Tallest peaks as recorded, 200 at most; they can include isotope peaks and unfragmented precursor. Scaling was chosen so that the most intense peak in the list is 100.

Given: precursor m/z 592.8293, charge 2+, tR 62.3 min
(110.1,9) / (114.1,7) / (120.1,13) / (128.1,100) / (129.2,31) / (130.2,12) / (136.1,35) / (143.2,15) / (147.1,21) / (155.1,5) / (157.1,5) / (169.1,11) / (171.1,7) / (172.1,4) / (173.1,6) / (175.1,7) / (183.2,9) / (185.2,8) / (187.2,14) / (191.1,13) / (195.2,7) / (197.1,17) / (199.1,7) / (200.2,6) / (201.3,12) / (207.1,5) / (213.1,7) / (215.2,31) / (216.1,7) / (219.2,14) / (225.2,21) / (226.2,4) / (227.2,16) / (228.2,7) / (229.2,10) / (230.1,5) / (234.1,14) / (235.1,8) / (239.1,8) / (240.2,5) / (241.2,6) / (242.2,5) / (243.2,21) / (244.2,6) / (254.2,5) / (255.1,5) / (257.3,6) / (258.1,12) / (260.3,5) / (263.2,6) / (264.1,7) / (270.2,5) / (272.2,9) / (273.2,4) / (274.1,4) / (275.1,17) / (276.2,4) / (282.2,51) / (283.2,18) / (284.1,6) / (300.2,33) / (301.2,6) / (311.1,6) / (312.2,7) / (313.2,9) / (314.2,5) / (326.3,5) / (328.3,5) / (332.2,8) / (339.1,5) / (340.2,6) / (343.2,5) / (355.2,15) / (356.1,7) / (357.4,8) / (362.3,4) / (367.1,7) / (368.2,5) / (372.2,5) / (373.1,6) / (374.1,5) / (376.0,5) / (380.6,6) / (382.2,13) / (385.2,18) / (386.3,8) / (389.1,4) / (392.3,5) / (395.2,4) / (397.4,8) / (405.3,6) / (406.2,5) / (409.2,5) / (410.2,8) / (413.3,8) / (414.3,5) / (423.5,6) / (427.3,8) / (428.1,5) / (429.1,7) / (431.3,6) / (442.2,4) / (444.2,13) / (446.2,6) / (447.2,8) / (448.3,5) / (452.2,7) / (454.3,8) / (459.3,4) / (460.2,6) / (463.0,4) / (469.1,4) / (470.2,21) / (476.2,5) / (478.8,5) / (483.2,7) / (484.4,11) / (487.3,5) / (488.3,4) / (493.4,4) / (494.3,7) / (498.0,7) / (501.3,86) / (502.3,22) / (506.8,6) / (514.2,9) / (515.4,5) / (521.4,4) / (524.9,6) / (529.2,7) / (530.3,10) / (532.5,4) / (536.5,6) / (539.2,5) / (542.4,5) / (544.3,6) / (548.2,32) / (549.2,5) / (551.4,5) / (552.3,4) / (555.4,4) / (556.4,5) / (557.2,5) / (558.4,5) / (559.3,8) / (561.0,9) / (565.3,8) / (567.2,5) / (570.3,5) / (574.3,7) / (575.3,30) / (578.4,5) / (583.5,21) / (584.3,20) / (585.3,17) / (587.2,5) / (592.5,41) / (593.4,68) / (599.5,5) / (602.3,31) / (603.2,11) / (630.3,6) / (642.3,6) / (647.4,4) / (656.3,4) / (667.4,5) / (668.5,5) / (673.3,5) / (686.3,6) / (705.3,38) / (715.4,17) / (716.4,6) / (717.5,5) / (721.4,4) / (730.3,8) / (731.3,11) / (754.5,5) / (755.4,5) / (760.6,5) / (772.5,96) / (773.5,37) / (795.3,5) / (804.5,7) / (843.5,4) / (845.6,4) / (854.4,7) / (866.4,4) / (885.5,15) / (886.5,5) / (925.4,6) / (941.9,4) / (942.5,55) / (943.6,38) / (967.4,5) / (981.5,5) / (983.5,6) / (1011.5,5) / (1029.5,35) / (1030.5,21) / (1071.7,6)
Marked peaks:
128.1  a(1)
772.5  y(7)
501.3  y(4)
942.5  y(9)
282.2  b(3)-H2O
943.6  y(9) M+1
773.5  y(7) M+1
1029.5  y(10)
300.2  b(3)
215.2  a(2)
602.3  y(5)
502.3  y(4) M+1
1030.5  y(10) M+1
583.5  b(6)
225.2  b(2)-H2O
147.1  y(1)
470.2  b(5)
243.2  b(2)
385.2  a(4)
715.4  y(6)
275.1  y(2)
885.5  y(8)
258.1  y(2)-NH3
603.2  y(5) M+1
272.2  a(3)
565.3  b(6)-H2O
413.3  b(4)
716.4  y(6) M+1
1011.5  y(10)-H2O
886.5  y(8) M+1
754.5  y(7)-H2O
395.2  b(4)-H2O
Call: [+42.0106]-ISGLGLTPEQK
Conf.: 0.75
Lower-ranked matches: anything else (prob. 0.25)
Measured neutral mass: 1183.644 Da

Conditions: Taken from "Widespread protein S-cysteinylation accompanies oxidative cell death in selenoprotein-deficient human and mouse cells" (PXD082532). Organisms in this study: Homo sapiens and Mus musculus. The sample: extract: in-gel tryptic digest. The sample was digested using trypsin. Run on Orbitrap Fusion Lumos, fragmented with HCD. MS2 resolution: low (0.5 m/z tolerance).